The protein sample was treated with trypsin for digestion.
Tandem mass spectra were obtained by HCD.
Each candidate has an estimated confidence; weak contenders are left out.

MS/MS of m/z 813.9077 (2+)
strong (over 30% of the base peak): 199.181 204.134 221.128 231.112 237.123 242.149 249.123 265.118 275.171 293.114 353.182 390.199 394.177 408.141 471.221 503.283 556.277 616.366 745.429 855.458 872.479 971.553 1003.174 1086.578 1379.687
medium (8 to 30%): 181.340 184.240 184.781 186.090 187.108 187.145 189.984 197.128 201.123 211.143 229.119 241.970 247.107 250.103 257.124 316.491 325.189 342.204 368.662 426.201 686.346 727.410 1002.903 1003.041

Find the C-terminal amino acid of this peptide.
That is lysine (K).

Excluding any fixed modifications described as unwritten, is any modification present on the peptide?
Nope.

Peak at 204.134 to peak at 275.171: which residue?
The separation is 71.037, consistent with alanine (A) at residue mass 71.037.

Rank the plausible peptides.
FTYEDVQQILDAGK (prob. 99%)

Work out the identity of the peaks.
- 187.108: y2-NH3
- 201.123: LD-CO internal
- 204.134: y2
- 221.128: a2
- 229.119: LD internal
- 231.112: b2-H2O
- 237.123: TY-CO internal
- 242.149: QI internal
- 247.107: TY-H2O internal
- 249.123: b2
- 257.124: QQ internal
- 265.118: TY internal
- 275.171: y3
- 293.114: YE internal
- 342.204: ILD internal
- 390.199: y4
- 394.177: b3-H2O
- 408.141: YED internal
- 471.221: DVQQ internal
- 503.283: y5
- 616.366: y6
- 855.458: y8-NH3
- 872.479: y8
- 971.553: y9
- 1086.578: y10

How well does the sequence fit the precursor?
Using the theoretical m/z of 813.9041, one obtains an error of +4.4 ppm.